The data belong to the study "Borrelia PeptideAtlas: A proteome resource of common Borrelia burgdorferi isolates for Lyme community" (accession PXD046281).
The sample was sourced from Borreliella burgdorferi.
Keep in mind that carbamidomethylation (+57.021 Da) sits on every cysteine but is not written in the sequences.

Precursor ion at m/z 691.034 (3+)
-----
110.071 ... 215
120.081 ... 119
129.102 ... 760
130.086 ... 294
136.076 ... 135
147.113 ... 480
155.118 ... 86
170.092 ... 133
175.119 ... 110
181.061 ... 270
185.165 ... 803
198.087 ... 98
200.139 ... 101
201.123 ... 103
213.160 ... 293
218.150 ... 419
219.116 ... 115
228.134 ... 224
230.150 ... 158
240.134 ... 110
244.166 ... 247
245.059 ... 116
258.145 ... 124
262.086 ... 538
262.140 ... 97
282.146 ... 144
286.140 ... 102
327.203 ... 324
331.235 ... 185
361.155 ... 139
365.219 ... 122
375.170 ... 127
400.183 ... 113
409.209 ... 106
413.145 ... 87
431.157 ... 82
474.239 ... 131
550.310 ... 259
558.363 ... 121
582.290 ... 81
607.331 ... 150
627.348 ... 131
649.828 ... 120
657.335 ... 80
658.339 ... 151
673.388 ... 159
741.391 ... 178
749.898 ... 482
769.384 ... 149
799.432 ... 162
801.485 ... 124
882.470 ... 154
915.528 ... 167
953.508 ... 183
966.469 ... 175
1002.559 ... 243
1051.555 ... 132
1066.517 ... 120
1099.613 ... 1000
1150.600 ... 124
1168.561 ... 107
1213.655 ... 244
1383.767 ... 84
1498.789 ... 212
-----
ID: VLNM(+15.99)VN(+0.98)GLNPSNKDQVLAK (confidence 99%)
Mods: oxidation on M4 and deamidation on N6
Calculated mass: 2070.0779 Da
Cleavages seen: 15 of 18
Precursor neutral mass: 2070.080 Da
Order not fixed by the main ion series: V1-L2, G7-L8, Q15-V16
Peaks accounted for: y1-H2O (129.102); y1-NH3 (130.086); y1 (147.113); a2 (185.165); y2-H2O (200.139); y2-NH3 (201.123); b2 (213.160); y2 (218.150); internal LN (228.134); internal NM(+15.99) (262.086); internal N(+0.98)GL (286.140); b3 (327.203); y3 (331.235); internal NM(+15.99)V (361.155); internal LNM(+15.99) (375.170); internal N(+0.98)GLN (400.183); b4 (474.239); y10++ (550.310); y5 (558.363); y11++ (607.331); y6 (673.388); y14-NH3++ (741.391); y14++ (749.898); y15++ (799.432); y7 (801.485); y8 (915.528); y9 (1002.559); y10 (1099.613); y11 (1213.655); y13 (1383.767); y14 (1498.789)